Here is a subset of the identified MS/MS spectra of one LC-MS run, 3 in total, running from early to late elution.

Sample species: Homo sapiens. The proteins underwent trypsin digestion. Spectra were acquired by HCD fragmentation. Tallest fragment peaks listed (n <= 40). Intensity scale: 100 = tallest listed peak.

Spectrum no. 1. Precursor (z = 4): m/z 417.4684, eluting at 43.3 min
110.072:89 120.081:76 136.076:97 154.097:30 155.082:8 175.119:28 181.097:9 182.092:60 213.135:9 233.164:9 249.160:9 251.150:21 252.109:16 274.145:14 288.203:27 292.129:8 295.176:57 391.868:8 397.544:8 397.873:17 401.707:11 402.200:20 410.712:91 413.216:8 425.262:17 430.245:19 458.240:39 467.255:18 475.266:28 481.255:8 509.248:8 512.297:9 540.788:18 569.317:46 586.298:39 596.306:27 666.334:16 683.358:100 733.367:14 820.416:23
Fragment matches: {"y(1) +R": 175.119, "y(2) +L": 288.203, "y(3) +H": 425.262, "y(3) 2+": 213.135, "y(4) +S": 512.297, "y(5) +G": 569.317, "y(6) +N": 683.358, "y(7) +H": 820.416, "y(7) 2+": 410.712, "y(7) 3+": 274.145, "y(8) 2+ +L": 467.255, "y(9) 2+ +F": 540.788, "y(6)-NH3": 666.334, "y(7)-H2O 2+": 401.707, "y(7)-NH3 2+": 402.200, "y(10)-NH3 2+": 596.306, "a(2)": 155.082, "int(LH)": 251.150, "int(HN)": 252.109, "int(YQ)": 292.129, "H immonium": 110.072, "F immonium": 120.081, "Y immonium": 136.076}
ID: [Gln->pyro-Glu]-QALYQFLHNGSHLR, near certain, 99%

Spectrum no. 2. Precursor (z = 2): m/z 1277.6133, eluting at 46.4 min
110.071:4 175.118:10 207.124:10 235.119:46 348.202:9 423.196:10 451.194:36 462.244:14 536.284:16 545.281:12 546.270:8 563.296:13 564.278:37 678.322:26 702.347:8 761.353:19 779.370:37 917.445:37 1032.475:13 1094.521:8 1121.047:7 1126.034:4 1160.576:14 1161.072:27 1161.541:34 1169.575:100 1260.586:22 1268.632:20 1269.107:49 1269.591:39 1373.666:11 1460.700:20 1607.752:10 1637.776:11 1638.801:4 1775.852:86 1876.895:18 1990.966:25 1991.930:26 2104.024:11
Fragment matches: {"y(1) +R": 175.118, "y(6)": 702.347, "y(8) +TN": 917.445, "y(9) +D": 1032.475, "y(11) +VE": 1260.586, "y(12) +L": 1373.666, "y(13) +S": 1460.700, "y(14) +F": 1607.752, "y(16) +PA": 1775.852, "y(17) +T": 1876.895, "y(18) +N": 1990.966, "y(19) +L": 2104.024, "y(20) 2+ +H": 1121.047, "y(21) 2+ +P": 1169.575, "b(4)": 451.194, "b(5) +L": 564.278, "b(6) +N": 678.322, "b(7) +T": 779.370, "b(10) +PAF": 1094.521, "b(15)": 1637.776, "b(21) 2+": 1126.034, "y(21)-H2O 2+": 1160.576, "y(21)-NH3 2+": 1161.072, "b(5)-H2O": 546.270, "b(7)-H2O": 761.353, "a(4)": 423.196, "a(5)": 536.284, "prec-NH3 2+": 1269.107, "int(PH-CO)": 207.124, "int(PH)": 235.119, "int(PHL)": 348.202, "int(PHLN)": 462.244, "int(PHLNT)": 563.296, "H immonium": 110.071}
ID: SEPHLNTPAFSLVEDTNGNQVER, near certain, 99%

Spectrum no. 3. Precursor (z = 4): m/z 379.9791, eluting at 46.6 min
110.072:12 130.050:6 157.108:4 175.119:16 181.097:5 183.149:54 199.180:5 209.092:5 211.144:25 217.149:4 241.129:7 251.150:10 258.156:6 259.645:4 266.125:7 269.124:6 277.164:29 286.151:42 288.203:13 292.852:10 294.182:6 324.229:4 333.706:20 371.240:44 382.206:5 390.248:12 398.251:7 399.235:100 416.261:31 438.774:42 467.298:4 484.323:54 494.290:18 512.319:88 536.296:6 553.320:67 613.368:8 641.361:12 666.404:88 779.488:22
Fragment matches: {"y(1) +R": 175.119, "y(2) +L": 288.203, "y(3) +Q": 416.261, "y(4) +H": 553.320, "y(4) 2+": 277.164, "y(5) +L": 666.404, "y(5) 2+": 333.706, "y(6) +I": 779.488, "y(6) 2+": 390.248, "y(7) 2+ +P": 438.774, "y(7) 3+": 292.852, "b(2) +RE": 286.151, "b(3) +L": 399.235, "b(4) +L": 512.319, "b(5) +E": 641.361, "y(1)-H2O": 157.108, "y(3)-H2O": 398.251, "y(4)-NH3": 536.296, "y(8)-H2O 2+": 494.290, "b(2)-NH3": 269.124, "b(3)-NH3": 382.206, "a(2)": 258.156, "a(3)": 371.240, "a(4)": 484.323, "a(5)": 613.368, "int(PI-CO)": 183.149, "int(PI)": 211.144, "int(LH)": 251.150, "int(HQ)": 266.125, "int(PIL)": 324.229, "H immonium": 110.072}
ID: RELLEPILHQLR, near certain, 99%